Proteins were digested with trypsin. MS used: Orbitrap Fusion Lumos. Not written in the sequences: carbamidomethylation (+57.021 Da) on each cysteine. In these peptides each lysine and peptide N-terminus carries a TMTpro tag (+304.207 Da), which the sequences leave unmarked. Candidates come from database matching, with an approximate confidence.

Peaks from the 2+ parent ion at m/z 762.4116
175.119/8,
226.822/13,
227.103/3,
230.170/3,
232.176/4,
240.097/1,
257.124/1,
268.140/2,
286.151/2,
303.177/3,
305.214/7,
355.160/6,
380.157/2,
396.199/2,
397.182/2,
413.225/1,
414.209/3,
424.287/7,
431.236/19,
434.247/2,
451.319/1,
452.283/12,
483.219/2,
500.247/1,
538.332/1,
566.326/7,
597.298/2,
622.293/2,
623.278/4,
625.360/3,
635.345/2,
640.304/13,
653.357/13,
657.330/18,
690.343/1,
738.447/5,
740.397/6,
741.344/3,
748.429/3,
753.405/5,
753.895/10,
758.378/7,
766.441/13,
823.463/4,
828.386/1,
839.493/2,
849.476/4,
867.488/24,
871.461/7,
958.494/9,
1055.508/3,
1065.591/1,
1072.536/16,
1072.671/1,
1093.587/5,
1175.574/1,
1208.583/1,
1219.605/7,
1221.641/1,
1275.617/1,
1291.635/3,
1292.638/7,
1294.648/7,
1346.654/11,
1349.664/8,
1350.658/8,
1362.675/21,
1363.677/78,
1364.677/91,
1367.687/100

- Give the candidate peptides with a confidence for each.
  FNSLTPEQQR 0.99

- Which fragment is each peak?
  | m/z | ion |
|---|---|
| 175.119 | y_1 |
| 286.151 | y_2-NH3 |
| 303.177 | y_2 |
| 305.214 | cleaved tag |
| 355.160 | int. PEQ |
| 413.225 | y_3-H2O |
| 414.209 | y_3-NH3 |
| 424.287 | a_1 |
| 431.236 | y_3 |
| 452.283 | b_1 |
| 483.219 | int. PEQQ |
| 538.332 | a_2 |
| 566.326 | b_2 |
| 625.360 | a_3 |
| 635.345 | b_3-H2O |
| 640.304 | y_5-NH3 |
| 653.357 | b_3 |
| 657.330 | y_5 |
| 738.447 | a_4 |
| 748.429 | b_4-H2O |
| 753.405 | p-H2O++ |
| 753.895 | p-NH3++ |
| 758.378 | y_6 |
| 766.441 | b_4 |
| 839.493 | a_5 |
| 849.476 | b_5-H2O |
| 867.488 | b_5 |
| 871.461 | y_7 |
| 958.494 | y_8 |
| 1055.508 | y_9-NH3 |
| 1065.591 | a_7 |
| 1072.536 | y_9 |
| 1093.587 | b_7 |
| 1221.641 | b_8 |